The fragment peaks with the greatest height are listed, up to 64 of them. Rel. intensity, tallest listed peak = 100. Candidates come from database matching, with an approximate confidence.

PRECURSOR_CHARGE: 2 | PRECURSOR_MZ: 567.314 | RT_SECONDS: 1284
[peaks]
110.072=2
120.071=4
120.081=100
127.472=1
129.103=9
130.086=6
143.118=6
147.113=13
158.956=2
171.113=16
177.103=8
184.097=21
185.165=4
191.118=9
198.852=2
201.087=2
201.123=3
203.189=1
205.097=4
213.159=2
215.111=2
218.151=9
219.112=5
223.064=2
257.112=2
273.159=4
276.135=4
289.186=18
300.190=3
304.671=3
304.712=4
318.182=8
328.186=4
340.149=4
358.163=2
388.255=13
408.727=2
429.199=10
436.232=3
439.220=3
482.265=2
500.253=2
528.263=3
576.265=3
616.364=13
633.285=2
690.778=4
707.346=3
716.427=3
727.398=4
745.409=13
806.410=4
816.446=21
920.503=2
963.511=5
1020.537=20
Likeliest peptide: IGFAEK(succ)VAAK (confidence 99%)
Bonds covered: 9 of 9; Precursor neutral mass: 1132.613 Da; Order not shown by the fragments: none
Fragment assignments: 120.081: Imm-F; 129.103: y1-H2O; 130.086: y1-NH3; 143.118: a2; 147.113: y1; 171.113: b2; 177.103: internal-GF-CO; 191.118: internal-FA-CO; 201.087: internal-AE; 201.123: y2-NH3; 205.097: internal-GF; 218.151: y2; 219.112: internal-FA; 276.135: internal-GFA; 289.186: y3; 300.190: internal-K(succ)V-CO; 318.182: b3; 328.186: internal-K(succ)V; 340.149: internal-EK(succ)-H2O; 358.163: internal-EK(succ); 388.255: y4; 408.727: y7²⁺; 429.199: internal-AEK(succ); 482.265: y8²⁺; 500.253: b5-H2O; 528.263: internal-AEK(succ)V; 576.265: internal-FAEK(succ); 616.364: y5; 727.398: y6-H2O; 745.409: y6; 816.446: y7; 963.511: y8; 1020.537: y9

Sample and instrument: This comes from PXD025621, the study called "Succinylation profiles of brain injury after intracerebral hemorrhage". This one is from Mus musculus. Sample details: strain: C57BL/6; material: brain tissue; treatment: sham (saline injection); time: 3 days after surgery; extract: succinyllysine-enriched peptides. The enzyme used for digestion was trypsin. MS2 spectra: HCD, acquired on Q Exactive HF.